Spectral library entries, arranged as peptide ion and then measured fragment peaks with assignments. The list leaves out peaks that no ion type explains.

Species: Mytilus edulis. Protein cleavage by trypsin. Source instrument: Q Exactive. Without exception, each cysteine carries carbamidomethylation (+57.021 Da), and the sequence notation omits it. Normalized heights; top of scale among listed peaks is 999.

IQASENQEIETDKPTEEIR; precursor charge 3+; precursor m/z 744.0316
175.118	202	y1
225.122	266	b2-NH3
242.149	564	b2
243.107	221	int(NQ)
288.201	340	y2
313.187	74	b3
372.148	142	int(ENQ)
417.242	68	y3
436.743	73	y7²⁺
647.335	148	y5
665.846	72	y11²⁺
727.351	65	y6-NH3
730.361	132	y12²⁺
851.409	79	y14²⁺
872.481	827	y7
915.935	76	y15²⁺
916.434	158	y15²⁺+i
959.455	351	y16²⁺
986.456	80	y17-NH3²⁺
987.502	315	y8
994.974	688	y17²⁺
1050.482	151	y18-NH3²⁺
1088.551	585	y9
1199.581	210	y10-H2O
1217.595	999	y10
1330.681	484	y11
1459.733	399	y12
Conf.: 99%

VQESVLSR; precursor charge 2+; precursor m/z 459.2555
72.081	999	imm. V
84.045	104	imm. E-H2O
86.097	327	imm. L/I
101.071	90	imm. Q
102.055	48	imm. E
175.119	120	y1
201.123	43	int(LS)
211.107	136	b2-NH3
228.134	148	b2
245.124	38	y2-NH3
262.152	59	y2
375.234	139	y3
400.715	160	y7-H2O²⁺
474.305	49	y4
561.334	239	y5
672.366	59	y6-H2O
673.354	36	y6-NH3
690.376	517	y6
801.410	133	y7-NH3
818.436	54	y7
Conf.: 99%

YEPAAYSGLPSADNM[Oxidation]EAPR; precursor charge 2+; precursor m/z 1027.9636
141.102	43	int(PA-CO)
169.097	151	int(PA)
240.134	293	int(PAA)
265.118	41	a2
272.170	80	y2
293.112	76	b2
343.207	70	y3
403.196	93	int(PAAY)
461.202	25	b4
514.232	25	b5-H2O
532.239	75	b5
547.246	58	int(PAAYSG)
552.242	27	y10²⁺
669.327	114	y6-CH4SO
733.328	98	y6
881.901	33	y17²⁺
1006.423	37	y9
1039.479	791	y10-CH4SO
1103.475	999	y10
1152.566	36	y11-CH4SO
1209.580	183	y12-CH4SO
1216.558	69	y11
1273.591	241	y12
1296.614	301	y13-CH4SO
1360.608	260	y13
1523.678	191	y14
1530.713	97	y15-CH4SO
Conf.: 99%

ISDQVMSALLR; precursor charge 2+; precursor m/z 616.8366
86.096	999	imm. L/I
101.071	101	imm. Q
104.053	63	imm. M
159.076	63	int(SA)
173.128	126	a2
175.118	226	y1
201.122	160	b2
244.092	250	int(DQ)
331.124	104	int(SDQ)
343.159	85	int(DQV)
472.324	78	y4
559.354	244	y5
690.393	598	y6
789.463	273	y7
900.494	73	y8-NH3
917.521	152	y8
1032.546	186	y9
1119.576	247	y10
Conf.: 99%

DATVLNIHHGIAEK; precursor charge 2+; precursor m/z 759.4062
110.071	380	imm. H
129.102	999	y1-H2O
130.086	174	y1-NH3
147.112	545	y1
159.076	192	a2
187.071	181	b2
270.109	678	b3-H2O
288.118	510	b3
369.175	483	b4-H2O
482.260	121	b5-H2O
500.273	131	b5
517.294	204	y5
654.349	443	y6
791.414	206	y7
1018.532	230	y9
1131.614	527	y10
Conf.: 99%